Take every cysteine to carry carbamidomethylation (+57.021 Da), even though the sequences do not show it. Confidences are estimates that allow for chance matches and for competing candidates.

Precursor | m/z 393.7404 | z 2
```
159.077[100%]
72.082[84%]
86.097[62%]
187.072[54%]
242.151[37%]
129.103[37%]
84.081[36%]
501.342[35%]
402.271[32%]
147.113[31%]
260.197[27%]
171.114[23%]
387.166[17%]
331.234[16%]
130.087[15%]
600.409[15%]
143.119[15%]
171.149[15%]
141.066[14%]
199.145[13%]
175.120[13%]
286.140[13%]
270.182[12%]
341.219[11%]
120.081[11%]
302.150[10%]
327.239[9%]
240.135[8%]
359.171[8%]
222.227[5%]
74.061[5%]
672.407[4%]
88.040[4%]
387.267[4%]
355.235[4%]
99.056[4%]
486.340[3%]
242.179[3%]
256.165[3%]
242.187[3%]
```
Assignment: DAVVAALK (99%)
Formula: C35H63N9O11 | Precursor mass error: +2.0 ppm | Explained intensity: 86% | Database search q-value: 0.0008 | Protein's organism: Sordaria macrospora | Measured neutral mass: 785.466 Da
Annotation: immonium V at 72.082, immonium K-NH3 at 84.081, immonium L/I at 86.097, a1 at 88.040, y1-H2O at 129.103, y1-NH3 at 130.087, int(AV-CO) at 143.119, y1 at 147.113, a2 at 159.077, int(AV) at 171.114, int(VV-CO) at 171.149, b2 at 187.072, int(VV) at 199.145, int(VAA) at 242.151, y2-H2O at 242.187, int(AAL) at 256.165, y2 at 260.197, int(AVV) at 270.182, b3 at 286.140, y3 at 331.234, int(AVVA) at 341.219, int(VAAL) at 355.235, y4 at 402.271, y5 at 501.342, y6 at 600.409

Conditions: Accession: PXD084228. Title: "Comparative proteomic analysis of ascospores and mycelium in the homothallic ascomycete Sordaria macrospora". Origin (species): Sordaria macrospora. Sample details: genotype: wild type; medium: SWG medium. Protease used: trypsin. Which instrument and fragmentation? Q Exactive HF and HCD.